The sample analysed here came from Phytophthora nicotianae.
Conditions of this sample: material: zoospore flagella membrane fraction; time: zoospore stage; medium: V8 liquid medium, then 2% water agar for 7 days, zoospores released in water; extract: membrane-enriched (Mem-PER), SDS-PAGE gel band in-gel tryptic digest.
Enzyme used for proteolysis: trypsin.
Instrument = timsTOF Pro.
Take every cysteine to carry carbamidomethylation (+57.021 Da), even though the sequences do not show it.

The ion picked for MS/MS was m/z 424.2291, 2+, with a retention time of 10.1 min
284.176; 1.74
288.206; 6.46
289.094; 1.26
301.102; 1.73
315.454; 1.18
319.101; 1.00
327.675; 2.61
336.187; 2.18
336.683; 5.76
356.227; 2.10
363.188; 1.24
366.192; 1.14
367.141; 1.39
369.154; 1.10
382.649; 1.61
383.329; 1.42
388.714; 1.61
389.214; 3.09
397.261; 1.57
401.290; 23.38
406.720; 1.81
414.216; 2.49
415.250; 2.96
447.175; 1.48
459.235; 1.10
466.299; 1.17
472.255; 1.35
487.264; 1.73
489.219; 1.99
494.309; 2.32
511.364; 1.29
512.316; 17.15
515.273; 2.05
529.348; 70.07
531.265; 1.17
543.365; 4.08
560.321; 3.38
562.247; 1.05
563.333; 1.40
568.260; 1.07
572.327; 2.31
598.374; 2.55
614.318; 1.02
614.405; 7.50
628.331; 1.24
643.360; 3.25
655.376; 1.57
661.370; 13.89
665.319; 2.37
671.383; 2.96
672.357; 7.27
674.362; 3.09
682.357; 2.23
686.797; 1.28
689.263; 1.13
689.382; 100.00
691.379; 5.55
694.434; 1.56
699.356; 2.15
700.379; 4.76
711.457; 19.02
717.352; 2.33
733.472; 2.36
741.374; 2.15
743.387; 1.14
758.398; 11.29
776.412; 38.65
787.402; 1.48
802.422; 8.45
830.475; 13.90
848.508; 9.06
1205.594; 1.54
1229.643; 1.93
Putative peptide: ASCQLLR (confident, 99%)
Molecular formula: C34H62N12O11S | Explained intensity: 62% | Bond coverage: 5 of 6 | Observed mass: 846.444 Da | Residues whose order the peaks leave open: L6-R7
Peak assignments: y5 (689.382), y4 (529.348), y6 (776.412), y3 (401.290), y4-NH3 (512.316), y6-H2O (758.398), y5-NH3 (672.357), y2 (288.206), y5-NH3^2+ (336.683), internal SCQL (489.219), b3-H2O (301.102), y6^2+ (388.714), b4 (447.175)